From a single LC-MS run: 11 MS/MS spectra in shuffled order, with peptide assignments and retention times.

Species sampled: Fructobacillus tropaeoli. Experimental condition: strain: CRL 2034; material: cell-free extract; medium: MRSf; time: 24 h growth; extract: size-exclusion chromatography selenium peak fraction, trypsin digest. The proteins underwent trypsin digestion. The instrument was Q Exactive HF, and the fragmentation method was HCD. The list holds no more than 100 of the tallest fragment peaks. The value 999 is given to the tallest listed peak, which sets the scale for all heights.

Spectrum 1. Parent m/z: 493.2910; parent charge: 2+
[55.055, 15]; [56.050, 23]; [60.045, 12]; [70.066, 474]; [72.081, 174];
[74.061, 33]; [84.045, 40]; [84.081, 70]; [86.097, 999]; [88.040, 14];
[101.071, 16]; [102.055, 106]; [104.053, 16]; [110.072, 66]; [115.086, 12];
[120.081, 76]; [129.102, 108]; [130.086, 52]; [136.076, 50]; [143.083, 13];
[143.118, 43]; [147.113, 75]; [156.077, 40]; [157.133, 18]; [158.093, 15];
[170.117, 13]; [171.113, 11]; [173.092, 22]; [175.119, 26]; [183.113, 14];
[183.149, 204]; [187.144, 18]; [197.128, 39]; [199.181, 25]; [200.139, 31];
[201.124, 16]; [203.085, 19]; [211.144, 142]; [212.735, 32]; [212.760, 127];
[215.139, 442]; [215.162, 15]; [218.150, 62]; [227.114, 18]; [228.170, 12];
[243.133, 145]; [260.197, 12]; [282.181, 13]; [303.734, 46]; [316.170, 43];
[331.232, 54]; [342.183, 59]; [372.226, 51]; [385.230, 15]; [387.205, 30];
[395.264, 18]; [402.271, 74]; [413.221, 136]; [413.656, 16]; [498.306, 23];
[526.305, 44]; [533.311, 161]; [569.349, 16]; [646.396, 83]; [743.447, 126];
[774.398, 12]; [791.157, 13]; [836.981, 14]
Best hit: LEPLMALAK
Chance of being right: 0.99
Peaks accounted for: immonium P 70.066 | immonium E-H2O 84.045 | immonium K-NH3 84.081 | immonium L/I 86.097 | immonium E 102.055 | immonium M 104.053 | y1-H2O 129.102 | y1-NH3 130.086 | y1 147.113 | internal-PL-CO 183.149 | y2-H2O 200.139 | y2-NH3 201.124 | internal-MA 203.085 | internal-PL 211.144 | a2 215.139 | y2 218.150 | b2 243.133 | internal-LMA 316.170 | y3 331.232 | internal-PLM 342.183 | y7++ 372.226 | internal-MALA 387.205 | y4 402.271 | internal-PLMA 413.221 | internal-PLMAL 526.305 | y5 533.311 | y6 646.396 | y7 743.447
RT: 58.7 min

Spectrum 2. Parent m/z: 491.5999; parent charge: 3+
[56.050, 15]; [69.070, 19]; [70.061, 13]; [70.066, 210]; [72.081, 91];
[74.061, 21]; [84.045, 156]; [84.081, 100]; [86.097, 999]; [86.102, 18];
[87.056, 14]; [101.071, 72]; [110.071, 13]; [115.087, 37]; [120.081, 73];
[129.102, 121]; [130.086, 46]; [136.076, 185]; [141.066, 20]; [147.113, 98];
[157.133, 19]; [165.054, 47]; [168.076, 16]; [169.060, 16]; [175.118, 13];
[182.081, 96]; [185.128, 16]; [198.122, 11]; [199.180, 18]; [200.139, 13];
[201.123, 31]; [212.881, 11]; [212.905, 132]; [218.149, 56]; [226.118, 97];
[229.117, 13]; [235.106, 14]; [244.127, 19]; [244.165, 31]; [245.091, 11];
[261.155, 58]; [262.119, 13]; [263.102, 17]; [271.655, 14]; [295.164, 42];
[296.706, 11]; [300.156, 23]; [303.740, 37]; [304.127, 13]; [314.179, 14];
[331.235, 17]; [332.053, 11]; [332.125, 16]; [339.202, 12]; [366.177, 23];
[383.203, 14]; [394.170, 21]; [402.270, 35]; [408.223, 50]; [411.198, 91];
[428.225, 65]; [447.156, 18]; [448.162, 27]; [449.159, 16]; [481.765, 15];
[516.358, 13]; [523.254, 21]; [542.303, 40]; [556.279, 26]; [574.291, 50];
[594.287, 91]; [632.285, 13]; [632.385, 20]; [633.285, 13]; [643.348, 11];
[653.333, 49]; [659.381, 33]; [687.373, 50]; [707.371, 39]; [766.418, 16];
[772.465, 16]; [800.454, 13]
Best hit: KGQNPQLIADFNK
Chance of being right: 0.99
Peaks accounted for: immonium P 70.066 | y1++ 74.061 | immonium Q-NH3 84.045 | immonium K-NH3 84.081 | immonium L/I 86.097 | immonium N 87.056 | immonium Q 101.071 | immonium F 120.081 | y1-H2O 129.102 | y1-NH3 130.086 | y1 147.113 | internal-IA-CO 157.133 | internal-IA 185.128 | internal-PQ-CO 198.122 | internal-PQ 226.118 | internal-DF-CO 235.106 | y2-NH3 244.127 | y2 261.155 | internal-FN 262.119 | internal-DF 263.102 | internal-IAD 300.156 | b3 314.179 | internal-PQL 339.202 | y3 408.223 | b4-NH3 411.198 | b4 428.225 | y4 523.254 | y5 594.287 | b6 653.333 | y6 707.371 | b7 766.418
RT: 46.2 min

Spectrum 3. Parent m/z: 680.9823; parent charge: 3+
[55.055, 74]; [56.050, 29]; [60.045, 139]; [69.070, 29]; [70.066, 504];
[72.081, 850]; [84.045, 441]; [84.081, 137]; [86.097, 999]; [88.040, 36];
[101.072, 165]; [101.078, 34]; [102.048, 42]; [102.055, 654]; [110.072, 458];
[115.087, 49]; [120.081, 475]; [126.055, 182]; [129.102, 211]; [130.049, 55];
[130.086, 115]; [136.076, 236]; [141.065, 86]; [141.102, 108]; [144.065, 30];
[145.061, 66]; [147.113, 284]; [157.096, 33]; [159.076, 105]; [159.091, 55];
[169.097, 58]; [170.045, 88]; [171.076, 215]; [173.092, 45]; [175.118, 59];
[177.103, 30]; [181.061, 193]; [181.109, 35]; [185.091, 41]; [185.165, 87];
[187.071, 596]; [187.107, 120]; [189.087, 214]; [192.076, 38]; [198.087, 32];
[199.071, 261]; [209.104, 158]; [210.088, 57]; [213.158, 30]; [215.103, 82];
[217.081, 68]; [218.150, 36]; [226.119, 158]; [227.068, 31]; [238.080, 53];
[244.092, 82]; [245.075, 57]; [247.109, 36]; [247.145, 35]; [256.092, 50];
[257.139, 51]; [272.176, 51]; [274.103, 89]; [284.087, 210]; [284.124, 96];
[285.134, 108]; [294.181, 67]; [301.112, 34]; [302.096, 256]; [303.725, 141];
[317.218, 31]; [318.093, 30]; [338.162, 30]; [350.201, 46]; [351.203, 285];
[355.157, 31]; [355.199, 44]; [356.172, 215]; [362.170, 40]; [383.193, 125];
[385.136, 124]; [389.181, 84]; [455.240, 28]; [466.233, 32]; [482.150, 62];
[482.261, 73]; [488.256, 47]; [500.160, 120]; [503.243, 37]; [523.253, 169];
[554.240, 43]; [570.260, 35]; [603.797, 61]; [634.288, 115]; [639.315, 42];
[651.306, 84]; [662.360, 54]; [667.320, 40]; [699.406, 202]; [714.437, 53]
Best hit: ESGEDVFAHFSAIQGDGFK
Chance of being right: 0.99
Peaks accounted for: immonium S 60.045 | immonium V 72.081 | immonium E-H2O 84.045 | immonium K-NH3 84.081 | immonium L/I 86.097 | immonium D 88.040 | immonium Q 101.072 | a1 102.055 | immonium H 110.072 | immonium F 120.081 | y1-H2O 129.102 | y1-NH3 130.086 | internal-SA-H2O 141.065 | internal-SG 145.061 | y1 147.113 | internal-SA 159.076 | internal-AH-CO 181.109 | internal-GE 187.071 | a2 189.087 | b2-H2O 199.071 | internal-AH 209.104 | b2 217.081 | internal-ED-H2O 227.068 | internal-ED 245.075 | internal-VF 247.145 | b3-H2O 256.092 | internal-HF-CO 257.139 | b3 274.103 | internal-GED-H2O 284.087 | internal-HF 285.134 | y2 294.181 | internal-QGD 301.112 | internal-GED 302.096 | y3 351.203 | internal-FAH 356.172 | internal-DVF 362.170 | b4-H2O 385.136 | internal-VFAH 455.240 | y4 466.233 | b5-H2O 500.160 | internal-FAHF 503.243 | y5 523.253 | y11++ 603.797 | y6-NH3 634.288 | y12++ 639.315 | y6 651.306
Apparently also in the isolation window: DVAMHIAAIAPQYVSDDQVPADVVAK (4+), giving b2 215.103 | y2 218.150 | y3 317.218 | b5 554.240 | b6 667.320 | y7 699.406
RT: 63.0 min

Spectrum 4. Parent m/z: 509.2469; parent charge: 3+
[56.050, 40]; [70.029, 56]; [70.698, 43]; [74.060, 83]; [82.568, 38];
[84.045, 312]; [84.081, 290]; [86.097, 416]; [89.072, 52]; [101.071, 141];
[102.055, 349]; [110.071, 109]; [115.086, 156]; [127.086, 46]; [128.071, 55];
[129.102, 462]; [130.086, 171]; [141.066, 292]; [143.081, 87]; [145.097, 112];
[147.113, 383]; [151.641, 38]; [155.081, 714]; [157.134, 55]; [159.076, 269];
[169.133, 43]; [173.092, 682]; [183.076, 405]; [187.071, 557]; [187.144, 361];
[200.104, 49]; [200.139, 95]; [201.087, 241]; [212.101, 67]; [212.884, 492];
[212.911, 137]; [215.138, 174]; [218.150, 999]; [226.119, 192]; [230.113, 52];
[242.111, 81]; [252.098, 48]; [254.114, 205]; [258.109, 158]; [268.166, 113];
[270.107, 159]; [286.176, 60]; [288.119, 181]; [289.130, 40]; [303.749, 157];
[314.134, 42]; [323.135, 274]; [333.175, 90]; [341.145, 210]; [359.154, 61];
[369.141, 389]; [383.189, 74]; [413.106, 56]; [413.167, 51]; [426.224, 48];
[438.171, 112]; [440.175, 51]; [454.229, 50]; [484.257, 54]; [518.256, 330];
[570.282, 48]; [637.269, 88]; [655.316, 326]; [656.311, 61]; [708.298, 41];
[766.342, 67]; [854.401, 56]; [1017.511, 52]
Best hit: EAADATLAQHGQDAK
Chance of being right: 0.99
Peaks accounted for: y1++ 74.060 | immonium E-H2O 84.045 | immonium K-NH3 84.081 | immonium L/I 86.097 | immonium Q 101.071 | a1 102.055 | immonium H 110.071 | internal-AA-CO 115.086 | y1-H2O 129.102 | y1-NH3 130.086 | internal-AA 143.081 | y1 147.113 | internal-AD-CO 159.076 | a2 173.092 | b2-H2O 183.076 | internal-AD 187.071 | internal-TL-CO 187.144 | internal-AQ 200.104 | y2-H2O 200.139 | b2 201.087 | internal-TL 215.138 | y2 218.150 | b3-H2O 254.114 | internal-AAD 258.109 | internal-ATL-H2O 268.166 | internal-DAT-H2O 270.107 | internal-ATL 286.176 | internal-DAT 288.119 | y3 333.175 | internal-ADAT 359.154 | b4-H2O 369.141 | y7-H2O++ 383.189 | internal-HGQD 438.171 | b5-H2O 440.175 | y5 518.256 | y6 655.316 | y7-NH3 766.342
RT: 31.4 min

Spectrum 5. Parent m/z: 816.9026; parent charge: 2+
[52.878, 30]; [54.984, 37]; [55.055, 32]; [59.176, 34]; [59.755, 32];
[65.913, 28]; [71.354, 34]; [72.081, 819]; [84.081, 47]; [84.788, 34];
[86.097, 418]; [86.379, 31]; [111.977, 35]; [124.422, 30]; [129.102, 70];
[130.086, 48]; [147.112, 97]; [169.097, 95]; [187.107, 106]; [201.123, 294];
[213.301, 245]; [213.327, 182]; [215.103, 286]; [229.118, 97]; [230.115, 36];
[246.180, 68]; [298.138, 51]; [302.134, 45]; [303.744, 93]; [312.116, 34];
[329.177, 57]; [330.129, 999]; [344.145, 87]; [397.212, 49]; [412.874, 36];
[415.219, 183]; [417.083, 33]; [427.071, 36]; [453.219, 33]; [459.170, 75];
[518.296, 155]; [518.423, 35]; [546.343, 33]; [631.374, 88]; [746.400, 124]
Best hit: VDDIDSEIDLGNTVK
Chance of being right: 0.99
Peaks accounted for: immonium V 72.081 | immonium K-NH3 84.081 | immonium L/I 86.097 | y1-H2O 129.102 | y1-NH3 130.086 | y1 147.112 | a2 187.107 | internal-TV 201.123 | b2 215.103 | internal-DI 229.118 | y2 246.180 | a3 302.134 | b3-H2O 312.116 | b3 330.129 | internal-DDI 344.145 | internal-DDID 459.170 | y5 518.296 | y6 631.374 | y7 746.400
RT: 54.5 min

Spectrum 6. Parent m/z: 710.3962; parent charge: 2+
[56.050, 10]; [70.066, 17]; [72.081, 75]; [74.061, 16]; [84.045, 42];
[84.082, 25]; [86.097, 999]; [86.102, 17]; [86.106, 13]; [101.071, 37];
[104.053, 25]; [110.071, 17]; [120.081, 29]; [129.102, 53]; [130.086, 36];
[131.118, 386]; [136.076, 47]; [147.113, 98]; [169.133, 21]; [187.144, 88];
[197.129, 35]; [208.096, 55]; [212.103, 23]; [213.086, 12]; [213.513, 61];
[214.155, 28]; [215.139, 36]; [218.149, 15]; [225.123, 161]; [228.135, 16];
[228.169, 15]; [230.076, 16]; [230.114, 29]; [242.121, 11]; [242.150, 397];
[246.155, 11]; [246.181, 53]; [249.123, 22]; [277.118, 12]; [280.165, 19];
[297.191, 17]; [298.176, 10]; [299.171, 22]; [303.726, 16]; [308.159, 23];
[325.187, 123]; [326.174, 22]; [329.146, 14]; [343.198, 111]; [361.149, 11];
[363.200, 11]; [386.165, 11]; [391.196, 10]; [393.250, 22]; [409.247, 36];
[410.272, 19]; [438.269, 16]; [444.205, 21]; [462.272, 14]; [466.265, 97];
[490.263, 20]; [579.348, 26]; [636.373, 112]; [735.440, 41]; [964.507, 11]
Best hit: LQTINDVGLGYVK
Chance of being right: 0.99
Peaks accounted for: immonium V 72.081 | immonium T 74.061 | immonium Q-NH3 84.045 | immonium K-NH3 84.082 | immonium L/I 86.097 | immonium Q 101.071 | y1-H2O 129.102 | y1-NH3 130.086 | immonium Y 136.076 | y1 147.113 | internal-TI-CO 187.144 | internal-TI-H2O 197.129 | internal-QT-H2O 212.103 | a2 214.155 | internal-TI 215.139 | b2-NH3 225.123 | internal-IN 228.135 | y2-H2O 228.169 | internal-ND 230.076 | internal-QT 230.114 | b2 242.150 | y2 246.181 | b3-H2O 325.187 | b3-NH3 326.174 | internal-NDV 329.146 | b3 343.198 | internal-NDVG 386.165 | internal-GLGY 391.196 | y3 409.247 | b4-H2O 438.269 | internal-TIND 444.205 | y4 466.265 | y5 579.348 | y6 636.373 | y7 735.440 | y9 964.507
RT: 55.5 min

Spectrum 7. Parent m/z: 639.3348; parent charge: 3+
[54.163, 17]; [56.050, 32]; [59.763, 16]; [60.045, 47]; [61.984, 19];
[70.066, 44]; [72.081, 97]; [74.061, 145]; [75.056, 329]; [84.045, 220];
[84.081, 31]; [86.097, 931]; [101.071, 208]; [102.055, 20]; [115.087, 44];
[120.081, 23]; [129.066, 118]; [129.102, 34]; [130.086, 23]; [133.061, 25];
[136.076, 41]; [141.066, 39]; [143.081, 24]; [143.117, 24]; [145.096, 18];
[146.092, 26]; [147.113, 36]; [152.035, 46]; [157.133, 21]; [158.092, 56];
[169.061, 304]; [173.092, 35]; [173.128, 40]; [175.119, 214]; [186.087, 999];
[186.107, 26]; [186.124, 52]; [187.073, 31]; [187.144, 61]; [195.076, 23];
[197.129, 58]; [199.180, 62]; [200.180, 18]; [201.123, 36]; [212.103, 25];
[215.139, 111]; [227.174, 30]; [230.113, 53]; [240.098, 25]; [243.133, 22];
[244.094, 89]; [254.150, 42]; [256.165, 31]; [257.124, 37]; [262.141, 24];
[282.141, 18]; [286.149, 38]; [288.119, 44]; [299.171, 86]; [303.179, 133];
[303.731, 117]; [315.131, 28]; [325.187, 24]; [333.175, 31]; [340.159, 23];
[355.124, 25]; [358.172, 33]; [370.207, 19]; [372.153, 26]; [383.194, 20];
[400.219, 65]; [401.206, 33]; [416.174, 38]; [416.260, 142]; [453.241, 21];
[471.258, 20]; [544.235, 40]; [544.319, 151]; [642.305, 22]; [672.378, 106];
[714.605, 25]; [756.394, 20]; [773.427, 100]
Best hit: GQITADQQTSLTQQLQR
Chance of being right: 0.99
Peaks accounted for: immonium S 60.045 | immonium T 74.061 | immonium Q-NH3 84.045 | immonium L/I 86.097 | immonium Q 101.071 | internal-TA-CO 145.096 | a2 158.092 | b2-NH3 169.061 | internal-TA 173.092 | internal-SL-CO 173.128 | y1 175.119 | b2 186.087 | internal-AD 187.073 | internal-IT-CO 187.144 | internal-IT-H2O 197.129 | internal-SL 201.123 | internal-QT-H2O 212.103 | internal-IT 215.139 | internal-QT 230.113 | internal-DQ 244.094 | internal-QQ 257.124 | y2-NH3 286.149 | internal-TAD 288.119 | b3 299.171 | y2 303.179 | internal-ADQ 315.131 | internal-QQT-H2O 340.159 | internal-QQT 358.172 | internal-QQL 370.207 | internal-DQQ 372.153 | b4-NH3 383.194 | b4 400.219 | internal-TADQ 416.174 | y3 416.260 | b5-H2O 453.241 | b5 471.258 | y4 544.319 | y5 672.378 | y6-NH3 756.394 | y6 773.427
RT: 46.8 min

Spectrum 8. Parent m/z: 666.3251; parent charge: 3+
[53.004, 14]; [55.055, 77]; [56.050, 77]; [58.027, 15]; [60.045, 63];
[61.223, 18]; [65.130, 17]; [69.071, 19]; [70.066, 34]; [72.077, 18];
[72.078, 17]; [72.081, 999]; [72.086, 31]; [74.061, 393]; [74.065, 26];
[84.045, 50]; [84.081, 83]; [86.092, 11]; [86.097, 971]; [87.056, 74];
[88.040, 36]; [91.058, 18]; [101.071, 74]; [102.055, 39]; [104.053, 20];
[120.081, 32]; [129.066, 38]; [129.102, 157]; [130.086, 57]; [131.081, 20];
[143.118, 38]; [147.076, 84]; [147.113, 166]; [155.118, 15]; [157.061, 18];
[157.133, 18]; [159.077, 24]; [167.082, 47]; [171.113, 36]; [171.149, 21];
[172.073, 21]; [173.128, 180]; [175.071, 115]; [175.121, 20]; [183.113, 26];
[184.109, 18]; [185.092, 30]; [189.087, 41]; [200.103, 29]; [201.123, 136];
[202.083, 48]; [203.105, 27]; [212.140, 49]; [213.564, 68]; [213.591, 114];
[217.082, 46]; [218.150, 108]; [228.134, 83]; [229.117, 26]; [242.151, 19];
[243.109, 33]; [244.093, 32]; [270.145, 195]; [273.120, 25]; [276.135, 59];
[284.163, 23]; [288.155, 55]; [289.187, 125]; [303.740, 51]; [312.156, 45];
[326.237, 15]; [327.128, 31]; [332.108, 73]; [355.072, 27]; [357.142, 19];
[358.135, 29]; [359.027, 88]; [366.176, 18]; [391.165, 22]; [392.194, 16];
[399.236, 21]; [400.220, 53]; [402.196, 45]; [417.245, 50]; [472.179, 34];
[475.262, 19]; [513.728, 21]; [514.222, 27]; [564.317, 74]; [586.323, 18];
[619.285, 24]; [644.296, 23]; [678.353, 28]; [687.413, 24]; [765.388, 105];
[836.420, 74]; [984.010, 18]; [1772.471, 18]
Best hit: SSINGGQDTTTVASNFQAAK
Chance of being right: 0.99
Peaks accounted for: a1 60.045 | immonium V 72.081 | y1++ 74.061 | immonium Q-NH3 84.045 | immonium K-NH3 84.081 | immonium L/I 86.097 | immonium N 87.056 | immonium D 88.040 | immonium Q 101.071 | immonium F 120.081 | y1-H2O 129.102 | y1-NH3 130.086 | internal-AS-CO 131.081 | internal-VA-CO 143.118 | a2 147.076 | y1 147.113 | b2-H2O 157.061 | internal-AS 159.077 | internal-VA 171.113 | internal-NG 172.073 | b2 175.071 | internal-TT-H2O 185.092 | internal-DT-CO 189.087 | internal-QA 200.103 | y2-NH3 201.123 | internal-SN 202.083 | internal-TT 203.105 | internal-DT 217.082 | y2 218.150 | internal-IN 228.134 | internal-GGQ 243.109 | internal-QD 244.093 | b3-H2O 270.145 | internal-ASN 273.120 | internal-FQ 276.135 | b3 288.155 | y3 289.187 | internal-GGQD 358.135 | y4-H2O 399.236 | y4-NH3 400.220 | b4 402.196 | y4 417.245 | y5 564.317 | b7 644.296 | y6 678.353 | y7 765.388 | y8 836.420
RT: 44.5 min

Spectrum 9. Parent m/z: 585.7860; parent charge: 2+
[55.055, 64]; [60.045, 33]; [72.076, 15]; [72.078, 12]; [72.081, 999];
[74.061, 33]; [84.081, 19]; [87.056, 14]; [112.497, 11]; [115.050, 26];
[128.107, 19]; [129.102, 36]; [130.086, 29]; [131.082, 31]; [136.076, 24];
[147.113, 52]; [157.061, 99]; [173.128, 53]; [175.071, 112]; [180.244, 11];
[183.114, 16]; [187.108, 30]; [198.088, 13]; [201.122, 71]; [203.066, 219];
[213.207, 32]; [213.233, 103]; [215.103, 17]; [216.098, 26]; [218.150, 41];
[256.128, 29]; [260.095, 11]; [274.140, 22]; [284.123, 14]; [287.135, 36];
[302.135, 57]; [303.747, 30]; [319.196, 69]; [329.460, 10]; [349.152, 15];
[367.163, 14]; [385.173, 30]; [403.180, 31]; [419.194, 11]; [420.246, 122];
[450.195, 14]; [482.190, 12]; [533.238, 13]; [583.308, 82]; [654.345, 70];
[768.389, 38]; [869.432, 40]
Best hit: SDVTNAYTTAK
Chance of being right: 0.99
Peaks accounted for: a1 60.045 | immonium V 72.081 | immonium T 74.061 | immonium K-NH3 84.081 | immonium N 87.056 | y1-H2O 129.102 | y1-NH3 130.086 | immonium Y 136.076 | y1 147.113 | a2 175.071 | internal-DV-CO 187.108 | internal-TN-H2O 198.088 | y2-NH3 201.122 | b2 203.066 | internal-DV 215.103 | internal-TN 216.098 | y2 218.150 | a3 274.140 | b3-H2O 284.123 | internal-TNA 287.135 | b3 302.135 | y3 319.196 | internal-NAY 349.152 | b4-H2O 385.173 | b4 403.180 | y4 420.246 | internal-TNAY 450.195 | y5 583.308 | y6 654.345 | y7 768.389 | y8 869.432
RT: 33.7 min

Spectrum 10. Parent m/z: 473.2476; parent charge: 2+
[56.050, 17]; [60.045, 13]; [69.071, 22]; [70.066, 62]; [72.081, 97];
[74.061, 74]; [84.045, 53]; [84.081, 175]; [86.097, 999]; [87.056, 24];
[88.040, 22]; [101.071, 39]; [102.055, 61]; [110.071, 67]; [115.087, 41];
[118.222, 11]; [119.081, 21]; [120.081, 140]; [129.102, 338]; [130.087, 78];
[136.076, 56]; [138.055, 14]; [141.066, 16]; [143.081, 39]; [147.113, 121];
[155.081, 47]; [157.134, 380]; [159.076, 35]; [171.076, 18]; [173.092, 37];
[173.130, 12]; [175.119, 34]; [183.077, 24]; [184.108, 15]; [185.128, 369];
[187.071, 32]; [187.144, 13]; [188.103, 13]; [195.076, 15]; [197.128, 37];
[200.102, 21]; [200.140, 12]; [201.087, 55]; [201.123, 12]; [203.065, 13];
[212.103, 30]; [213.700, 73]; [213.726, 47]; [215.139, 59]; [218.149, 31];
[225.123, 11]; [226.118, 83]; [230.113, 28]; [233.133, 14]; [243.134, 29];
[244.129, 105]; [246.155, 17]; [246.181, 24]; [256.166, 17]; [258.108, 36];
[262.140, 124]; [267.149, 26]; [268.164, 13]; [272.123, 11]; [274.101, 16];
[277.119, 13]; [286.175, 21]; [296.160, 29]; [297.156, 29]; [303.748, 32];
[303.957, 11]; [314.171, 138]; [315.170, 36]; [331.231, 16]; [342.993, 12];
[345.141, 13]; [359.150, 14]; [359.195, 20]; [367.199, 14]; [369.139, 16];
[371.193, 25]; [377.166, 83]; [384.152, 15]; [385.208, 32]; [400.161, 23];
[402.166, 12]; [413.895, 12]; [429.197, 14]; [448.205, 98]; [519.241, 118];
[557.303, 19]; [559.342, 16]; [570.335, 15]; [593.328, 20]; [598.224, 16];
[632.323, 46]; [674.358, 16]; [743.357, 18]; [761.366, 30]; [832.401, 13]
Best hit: LAELAADKD
Chance of being right: 0.99
Peaks accounted for: immonium E-H2O 84.045 | immonium K-NH3 84.081 | immonium L/I 86.097 | immonium D 88.040 | immonium E 102.055 | internal-AA-CO 115.087 | internal-AA 143.081 | a2 157.134 | internal-AD-CO 159.076 | internal-AE-CO 173.092 | internal-AE-H2O 183.077 | b2 185.128 | internal-AD 187.071 | internal-AE 201.087 | internal-EL-CO 215.139 | internal-EL-H2O 225.123 | internal-EL 243.134 | y2-H2O 244.129 | internal-LAA 256.166 | internal-AAD 258.108 | y2 262.140 | a3 286.175 | b3-H2O 296.160 | b3 314.171 | internal-LAAD 371.193 | y3 377.166 | internal-AELA 385.208 | y4 448.205 | y5 519.241 | y6 632.323 | y7-H2O 743.357 | y7 761.366 | y8 832.401
RT: 37.0 min

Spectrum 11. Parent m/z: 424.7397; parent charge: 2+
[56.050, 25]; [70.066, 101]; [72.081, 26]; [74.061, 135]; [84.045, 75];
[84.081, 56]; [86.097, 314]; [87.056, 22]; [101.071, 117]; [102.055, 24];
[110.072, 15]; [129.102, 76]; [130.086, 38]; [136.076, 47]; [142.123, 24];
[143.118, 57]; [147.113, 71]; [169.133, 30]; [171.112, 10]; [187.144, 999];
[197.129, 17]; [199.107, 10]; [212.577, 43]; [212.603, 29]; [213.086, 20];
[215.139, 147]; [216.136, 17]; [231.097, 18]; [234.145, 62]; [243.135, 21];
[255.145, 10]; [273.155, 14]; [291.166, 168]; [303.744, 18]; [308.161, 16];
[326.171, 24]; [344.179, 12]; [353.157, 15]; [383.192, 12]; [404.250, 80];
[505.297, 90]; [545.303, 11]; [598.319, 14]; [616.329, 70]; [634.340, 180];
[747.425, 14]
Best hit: TLETIGSK
Chance of being right: 0.99
Peaks accounted for: a1 74.061 | immonium E-H2O 84.045 | immonium K-NH3 84.081 | immonium L/I 86.097 | immonium E 102.055 | y1-H2O 129.102 | y1-NH3 130.086 | internal-IG-CO 143.118 | y1 147.113 | internal-IG 171.112 | a2 187.144 | b2-H2O 197.129 | internal-ET-H2O 213.086 | b2 215.139 | y2-H2O 216.136 | internal-ET 231.097 | y2 234.145 | internal-LE 243.135 | y3-H2O 273.155 | y3 291.166 | b3-H2O 326.171 | b3 344.179 | y4 404.250 | y5 505.297 | y6-H2O 616.329 | y6 634.340 | y7 747.425
RT: 35.1 min